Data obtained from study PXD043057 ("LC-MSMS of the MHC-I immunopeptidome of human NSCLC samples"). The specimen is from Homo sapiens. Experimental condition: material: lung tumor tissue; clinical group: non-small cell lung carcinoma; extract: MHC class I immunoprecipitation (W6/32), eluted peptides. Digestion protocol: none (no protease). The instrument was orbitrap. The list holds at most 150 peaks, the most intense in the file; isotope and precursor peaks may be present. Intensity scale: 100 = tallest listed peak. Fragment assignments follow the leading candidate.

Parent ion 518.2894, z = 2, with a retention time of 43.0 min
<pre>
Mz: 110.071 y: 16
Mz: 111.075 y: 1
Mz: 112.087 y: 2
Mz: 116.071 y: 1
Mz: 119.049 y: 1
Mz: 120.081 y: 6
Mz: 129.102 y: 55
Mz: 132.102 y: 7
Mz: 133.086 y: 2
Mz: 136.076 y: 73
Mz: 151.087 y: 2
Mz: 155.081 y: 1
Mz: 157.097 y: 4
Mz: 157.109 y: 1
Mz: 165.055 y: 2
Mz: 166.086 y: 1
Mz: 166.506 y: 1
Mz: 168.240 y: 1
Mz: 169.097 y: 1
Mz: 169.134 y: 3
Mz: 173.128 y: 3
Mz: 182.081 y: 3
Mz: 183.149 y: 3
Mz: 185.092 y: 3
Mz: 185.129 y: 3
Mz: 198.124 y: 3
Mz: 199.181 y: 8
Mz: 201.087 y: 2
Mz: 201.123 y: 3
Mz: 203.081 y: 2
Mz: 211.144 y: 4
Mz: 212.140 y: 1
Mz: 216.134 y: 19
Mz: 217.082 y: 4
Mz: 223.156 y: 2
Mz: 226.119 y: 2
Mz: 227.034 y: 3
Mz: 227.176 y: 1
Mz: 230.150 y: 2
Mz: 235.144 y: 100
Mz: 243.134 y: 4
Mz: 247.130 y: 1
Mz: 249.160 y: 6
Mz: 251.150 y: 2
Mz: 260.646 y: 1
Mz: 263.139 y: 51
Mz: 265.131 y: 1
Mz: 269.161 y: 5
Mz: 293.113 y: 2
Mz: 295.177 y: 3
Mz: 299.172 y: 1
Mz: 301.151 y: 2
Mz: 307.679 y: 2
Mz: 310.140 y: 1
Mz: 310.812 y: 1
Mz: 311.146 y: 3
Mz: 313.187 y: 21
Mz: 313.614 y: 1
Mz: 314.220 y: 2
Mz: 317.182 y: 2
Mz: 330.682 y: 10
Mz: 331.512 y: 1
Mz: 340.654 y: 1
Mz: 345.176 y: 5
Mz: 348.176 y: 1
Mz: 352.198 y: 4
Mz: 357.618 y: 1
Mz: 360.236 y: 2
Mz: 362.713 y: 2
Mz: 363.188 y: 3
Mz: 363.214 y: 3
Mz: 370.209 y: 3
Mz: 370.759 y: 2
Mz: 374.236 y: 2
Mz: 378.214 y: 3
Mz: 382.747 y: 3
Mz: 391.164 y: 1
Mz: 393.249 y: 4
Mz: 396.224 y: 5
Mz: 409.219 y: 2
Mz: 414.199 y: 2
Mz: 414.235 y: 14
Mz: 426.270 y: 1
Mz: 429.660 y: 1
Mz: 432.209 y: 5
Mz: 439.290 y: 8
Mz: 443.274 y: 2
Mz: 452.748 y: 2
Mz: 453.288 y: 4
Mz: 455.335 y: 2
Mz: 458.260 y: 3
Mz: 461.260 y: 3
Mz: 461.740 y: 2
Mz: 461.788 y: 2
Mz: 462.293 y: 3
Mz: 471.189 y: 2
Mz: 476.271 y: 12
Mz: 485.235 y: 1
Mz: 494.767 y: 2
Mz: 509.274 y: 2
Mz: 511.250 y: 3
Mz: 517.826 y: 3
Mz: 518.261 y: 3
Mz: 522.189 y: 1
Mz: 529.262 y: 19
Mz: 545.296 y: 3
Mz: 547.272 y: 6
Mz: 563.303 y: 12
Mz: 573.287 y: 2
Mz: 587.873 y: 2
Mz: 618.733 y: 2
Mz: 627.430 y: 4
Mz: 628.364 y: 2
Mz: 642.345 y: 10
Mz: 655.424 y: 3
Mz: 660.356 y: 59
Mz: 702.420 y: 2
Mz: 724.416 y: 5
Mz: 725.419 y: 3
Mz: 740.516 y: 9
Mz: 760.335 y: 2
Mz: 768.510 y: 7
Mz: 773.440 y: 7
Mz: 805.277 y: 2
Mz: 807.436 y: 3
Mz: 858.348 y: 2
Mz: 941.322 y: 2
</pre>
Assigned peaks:
- 235.144: a2+
- 136.076: Y immonium
- 660.356: y6+
- 263.139: b2+
- 313.187: int PSK
- 216.134: int SK
- 529.262: int PSKTD
- 414.235: int PSKT
- 476.271: y4+
- 563.303: y5+
- 642.345: y6-H2O+
- 330.682: y6++
- 132.102: y1+
- 773.440: y7+
- 432.209: int SKTD
- 345.176: int KTD
- 217.082: int TD
- 211.144: int IP
- 157.097: int PS-CO
- 185.092: int PS
- 183.149: int IP-CO
- 295.177: int PSK-H2O
- 458.260: y4-H2O+
- 545.296: y5-H2O+
- 198.124: int SK-H2O
- 230.150: int KT
- 317.182: int SKT
- 426.270: int IPSK
- 348.176: y3+
- 299.172: int SKT-H2O
- 247.130: y2+
- 212.140: int KT-H2O
Best match: VYIPSKTDL [0.99]
Chemical formula: C48H78N10O15 | Calculated monoisotopic mass: 1034.5648 Da | Cleavages seen: 7 of 8 | Source protein: H/ACA ribonucleoprotein complex subunit 2 (NHP2, Q9NX24) | Order not shown by the fragments: V1-Y2